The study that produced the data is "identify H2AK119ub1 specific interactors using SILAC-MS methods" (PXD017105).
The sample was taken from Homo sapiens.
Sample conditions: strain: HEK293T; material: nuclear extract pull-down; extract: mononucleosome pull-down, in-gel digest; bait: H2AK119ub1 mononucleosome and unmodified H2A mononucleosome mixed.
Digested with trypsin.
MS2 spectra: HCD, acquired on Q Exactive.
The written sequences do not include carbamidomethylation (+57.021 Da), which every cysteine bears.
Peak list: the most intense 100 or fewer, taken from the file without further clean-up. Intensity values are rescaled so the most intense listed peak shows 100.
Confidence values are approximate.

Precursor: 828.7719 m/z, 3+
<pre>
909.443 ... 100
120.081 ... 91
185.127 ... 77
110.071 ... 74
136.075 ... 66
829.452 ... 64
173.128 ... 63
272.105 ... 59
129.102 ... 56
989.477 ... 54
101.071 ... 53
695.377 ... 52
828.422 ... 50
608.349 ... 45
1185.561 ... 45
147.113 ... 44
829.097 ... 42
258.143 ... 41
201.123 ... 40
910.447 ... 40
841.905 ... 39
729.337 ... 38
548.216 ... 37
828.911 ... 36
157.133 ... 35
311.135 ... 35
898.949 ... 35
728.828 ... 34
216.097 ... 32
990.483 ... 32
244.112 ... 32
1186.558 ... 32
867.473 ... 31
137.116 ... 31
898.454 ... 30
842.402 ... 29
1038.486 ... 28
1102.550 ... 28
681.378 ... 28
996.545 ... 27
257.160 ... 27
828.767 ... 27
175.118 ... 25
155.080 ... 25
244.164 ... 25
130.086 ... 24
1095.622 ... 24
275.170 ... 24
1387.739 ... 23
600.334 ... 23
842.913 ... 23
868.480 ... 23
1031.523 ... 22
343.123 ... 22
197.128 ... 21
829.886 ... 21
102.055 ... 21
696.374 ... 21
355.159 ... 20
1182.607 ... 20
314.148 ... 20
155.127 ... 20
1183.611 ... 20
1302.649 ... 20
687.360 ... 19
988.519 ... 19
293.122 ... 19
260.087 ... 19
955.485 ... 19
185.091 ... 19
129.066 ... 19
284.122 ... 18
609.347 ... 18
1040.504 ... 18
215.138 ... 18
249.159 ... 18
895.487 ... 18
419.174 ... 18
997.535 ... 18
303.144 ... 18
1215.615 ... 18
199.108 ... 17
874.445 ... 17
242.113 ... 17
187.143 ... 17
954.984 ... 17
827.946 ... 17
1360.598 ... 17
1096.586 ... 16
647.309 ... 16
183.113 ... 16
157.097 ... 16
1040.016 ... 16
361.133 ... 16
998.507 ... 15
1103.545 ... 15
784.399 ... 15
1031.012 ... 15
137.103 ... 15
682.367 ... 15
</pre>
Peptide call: YRPQ(+0.98)TLNDLISHQDILSTIQK
Chance of being right: 0.50
Other contenders: YRPQTLN(+0.98)DLISHQDILSTIQK [0.45]
Too few site-determining ions to place the modification firmly.
Protein match: Replication factor C subunit 5 (RFC5, P40937)
Position in protein: 26-46
Explained peaks for the first candidate: 147.11 = y1; 275.17 = y2; 647.31 = b5; 874.45 = b7; 989.48 = b8; 1102.55 = b9; 1215.62 = b10; 1302.65 = b11; 784.40 = b13^2; 841.91 = b14^2; 898.45 = b15^2; 954.98 = b16^2; 998.51 = b17^2; 129.10 = y1-H2O; 130.09 = y1-NH3; 257.16 = y2-H2O; 258.14 = y2-NH3; 303.14 = b2-NH3; 1040.02 = b18-H2O^2; 1040.50 = b18-NH3^2; 1096.59 = b19-H2O^2; 828.77 = precursor^3; 101.07 = Imm-Q; 110.07 = Imm-H; 136.08 = Imm-Y; 829.10 = precursor^3 M+1; 842.40 = b14^2 M+1; 898.95 = b15^2 M+1; 955.49 = b16^2 M+1; 990.48 = b8 M+1; 1103.55 = b9 M+1